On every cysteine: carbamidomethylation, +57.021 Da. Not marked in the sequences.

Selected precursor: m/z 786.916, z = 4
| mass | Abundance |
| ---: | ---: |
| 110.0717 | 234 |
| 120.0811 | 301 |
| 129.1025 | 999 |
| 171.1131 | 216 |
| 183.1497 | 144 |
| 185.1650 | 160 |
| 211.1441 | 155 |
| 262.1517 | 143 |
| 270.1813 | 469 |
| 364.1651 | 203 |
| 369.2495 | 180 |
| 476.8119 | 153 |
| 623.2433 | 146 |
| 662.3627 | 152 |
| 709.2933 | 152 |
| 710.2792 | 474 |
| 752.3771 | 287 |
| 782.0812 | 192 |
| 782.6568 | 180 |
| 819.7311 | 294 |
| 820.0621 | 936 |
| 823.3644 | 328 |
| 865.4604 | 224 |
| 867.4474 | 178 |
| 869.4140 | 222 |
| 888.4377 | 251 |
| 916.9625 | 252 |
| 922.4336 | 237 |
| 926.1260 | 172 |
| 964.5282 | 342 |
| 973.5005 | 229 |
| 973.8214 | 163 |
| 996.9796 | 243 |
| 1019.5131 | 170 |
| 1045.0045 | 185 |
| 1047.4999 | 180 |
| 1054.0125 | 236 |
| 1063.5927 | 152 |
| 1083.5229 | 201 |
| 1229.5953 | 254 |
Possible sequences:
  KVDLSKPLVATCGSGVTACHVVLGAFLCGK	0.90
Elemental formula: C137H230N38O40S3 | Calculated mass: 3143.6294 Da | Matched intensity: 42% | Bonds covered: 8 of 29 | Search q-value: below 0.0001 | Neutral mass: 3143.635 Da
Matched peaks:
364.1651 → y3+
752.3771 → y7+
865.4604 → y8+
964.5282 → y9+
1063.5927 → y10+
916.9625 → y18++
996.9796 → y19++
1047.4999 → y20++
129.1025 → y1-H2O+
211.1441 → b2-NH3+
782.6568 → precursor-NH3++++
270.1813 → int(VLG)
369.2495 → int(VVLG)
110.0717 → H immonium
120.0811 → F immonium

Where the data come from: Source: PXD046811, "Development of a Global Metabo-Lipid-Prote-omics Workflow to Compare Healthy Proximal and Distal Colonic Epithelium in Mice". Sampled organism(s): Mus musculus. Sample conditions: genotype: wild type; health: healthy. The protein sample was treated with trypsin for digestion. Fragmentation by HCD; spectra measured on Q Exactive HF-X.